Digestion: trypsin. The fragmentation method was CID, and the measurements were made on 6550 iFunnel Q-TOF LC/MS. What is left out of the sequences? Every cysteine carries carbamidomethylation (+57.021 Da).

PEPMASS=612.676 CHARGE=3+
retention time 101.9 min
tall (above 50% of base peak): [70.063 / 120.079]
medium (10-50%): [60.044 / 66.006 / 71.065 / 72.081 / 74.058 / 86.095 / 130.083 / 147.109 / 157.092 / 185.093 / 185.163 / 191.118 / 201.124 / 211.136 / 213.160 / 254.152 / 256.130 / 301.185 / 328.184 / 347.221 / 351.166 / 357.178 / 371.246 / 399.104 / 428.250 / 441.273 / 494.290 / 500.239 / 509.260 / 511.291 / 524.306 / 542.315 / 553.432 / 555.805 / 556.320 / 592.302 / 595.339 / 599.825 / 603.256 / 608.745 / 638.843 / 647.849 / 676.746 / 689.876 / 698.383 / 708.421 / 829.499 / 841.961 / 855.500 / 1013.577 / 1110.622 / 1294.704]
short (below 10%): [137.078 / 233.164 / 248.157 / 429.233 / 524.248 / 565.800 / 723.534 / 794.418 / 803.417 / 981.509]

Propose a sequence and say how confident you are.
VIDITPSPSAFLTFVTK - 0.99

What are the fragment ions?
60.044 (Imm-S), 70.063 (Imm-P), 72.081 (Imm-V), 74.058 (y1^2+), 86.095 (Imm-L/I), 120.079 (Imm-F), 130.083 (y1-NH3), 147.109 (y1), 185.093 (internal-PS), 185.163 (a2), 201.124 (internal-VT), 213.160 (b2), 248.157 (y2), 256.130 (internal-PSA), 328.184 (b3), 347.221 (y3), 428.250 (y7^2+), 441.273 (b4), 494.290 (y4), 524.306 (b5-H2O), 542.315 (b5), 555.805 (y10^2+), 595.339 (y5), 638.843 (y12-H2O^2+), 647.849 (y12^2+), 689.876 (y13-NH3^2+), 698.383 (y13^2+), 708.421 (y6), 803.417 (y15-H2O^2+), 855.500 (y7), 981.509 (b10), 1013.577 (y9), 1110.622 (y10), 1294.704 (y12)

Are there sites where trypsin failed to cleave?
There are none.

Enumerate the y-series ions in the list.
y1, y2, y3, y4, y5, y6, y7, y9, y10, y12 and y13.